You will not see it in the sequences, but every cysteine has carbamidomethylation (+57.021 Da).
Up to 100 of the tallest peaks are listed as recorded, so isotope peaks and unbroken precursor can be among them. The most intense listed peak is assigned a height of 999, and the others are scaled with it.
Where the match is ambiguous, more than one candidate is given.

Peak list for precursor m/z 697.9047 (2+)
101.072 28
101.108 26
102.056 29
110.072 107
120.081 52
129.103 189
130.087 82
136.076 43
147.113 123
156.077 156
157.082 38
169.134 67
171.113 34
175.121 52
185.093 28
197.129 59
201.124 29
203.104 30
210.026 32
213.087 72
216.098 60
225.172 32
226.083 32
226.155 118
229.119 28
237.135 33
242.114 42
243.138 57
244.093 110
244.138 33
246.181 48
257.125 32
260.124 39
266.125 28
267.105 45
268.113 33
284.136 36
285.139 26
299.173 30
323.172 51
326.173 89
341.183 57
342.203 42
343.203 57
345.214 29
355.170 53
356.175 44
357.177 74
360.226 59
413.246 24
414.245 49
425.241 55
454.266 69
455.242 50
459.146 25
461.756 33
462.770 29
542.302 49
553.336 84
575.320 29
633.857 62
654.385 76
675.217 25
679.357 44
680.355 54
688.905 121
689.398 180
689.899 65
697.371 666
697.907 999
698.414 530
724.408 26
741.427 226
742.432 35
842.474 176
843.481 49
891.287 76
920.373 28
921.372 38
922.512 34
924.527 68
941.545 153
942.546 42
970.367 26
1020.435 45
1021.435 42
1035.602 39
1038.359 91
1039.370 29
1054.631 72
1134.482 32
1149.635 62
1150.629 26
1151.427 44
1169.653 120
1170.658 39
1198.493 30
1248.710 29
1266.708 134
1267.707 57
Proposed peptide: KPDIVTPNGLNVK
ID confidence: confident
Precursor error: +1.4 ppm | Protein's organism: Homo sapiens | Order not fixed by the main ion series: P7-G9
Interpreted peaks: 101.108 a_1, 129.103 y_1-H2O, 130.087 y_1-NH3, 147.113 y_1, 171.113 int GL, 185.093 int PD-CO, 201.124 int VT, 213.087 int PD, 226.155 b_2, 229.119 int DI, 246.181 y_2, 323.172 b_3-H2O, 326.173 int PDI, 341.183 b_3, 343.203 y_3-NH3, 360.226 y_3, 425.241 int PDIV, 454.266 b_4, 461.756 b_9(2+), 462.770 y_9-NH3(2+), 553.336 b_5, 575.320 b_11(2+), 633.857 y_12(2+), 654.385 b_6, 688.905 precursor-H2O(2+), 689.398 precursor-NH3(2+), 689.899 precursor-NH3(2+) 13C, 697.907 precursor(2+), 698.414 precursor(2+) 13C, 724.408 y_7-NH3, 741.427 y_7, 742.432 y_7 13C, 842.474 y_8, 843.481 y_8 13C, 922.512 b_9, 924.527 y_9-NH3, 941.545 y_9, 942.546 y_9 13C, 1035.602 b_10, 1054.631 y_10, 1149.635 b_11, 1150.629 b_11 13C, 1169.653 y_11, 1170.658 y_11 13C, 1248.710 b_12, 1266.708 y_12, 1267.707 y_12 13C

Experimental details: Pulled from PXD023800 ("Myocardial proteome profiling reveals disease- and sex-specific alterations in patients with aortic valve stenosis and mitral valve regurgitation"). Sample: Homo sapiens. Conditions of this sample: run type: pooled QC; method: Q Exactive HF-X, label-free data-dependent acquisition, unfractionated. Digestion: trypsin. Method used for fragmentation: HCD.